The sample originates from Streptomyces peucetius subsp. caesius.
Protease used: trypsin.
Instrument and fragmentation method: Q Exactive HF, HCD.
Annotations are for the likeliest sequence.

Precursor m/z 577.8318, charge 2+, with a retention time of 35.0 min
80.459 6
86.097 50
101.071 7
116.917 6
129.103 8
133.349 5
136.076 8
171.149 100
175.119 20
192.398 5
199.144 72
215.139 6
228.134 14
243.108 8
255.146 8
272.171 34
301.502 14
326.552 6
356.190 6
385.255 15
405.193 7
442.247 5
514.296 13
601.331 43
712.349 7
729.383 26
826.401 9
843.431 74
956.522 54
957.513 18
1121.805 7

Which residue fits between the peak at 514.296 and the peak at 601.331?
The difference is 87.035, which corresponds to serine (S), residue mass 87.032.

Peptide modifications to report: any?
No modifications to list.

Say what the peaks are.
171.15 → a2
843.43 → y7
199.14 → b2
956.52 → y8
86.10 → Imm-L/I
601.33 → y5
272.17 → y2
729.38 → y6
175.12 → y1
385.26 → y3
228.13 → int. IN
514.30 → y4
826.40 → y7-NH3
255.15 → y2-NH3
243.11 → int. NQ
101.07 → Imm-Q
356.19 → y6-H2O++

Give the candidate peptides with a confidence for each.
VVINQSELPR
Estimated confidence: 99%

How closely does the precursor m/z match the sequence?
From the calculated m/z, 577.8300, an error of +3.1 ppm follows.

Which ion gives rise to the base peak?
The ion a2 accounts for m/z 171.149: the first 2 residues (VV), charge 1+, minus CO.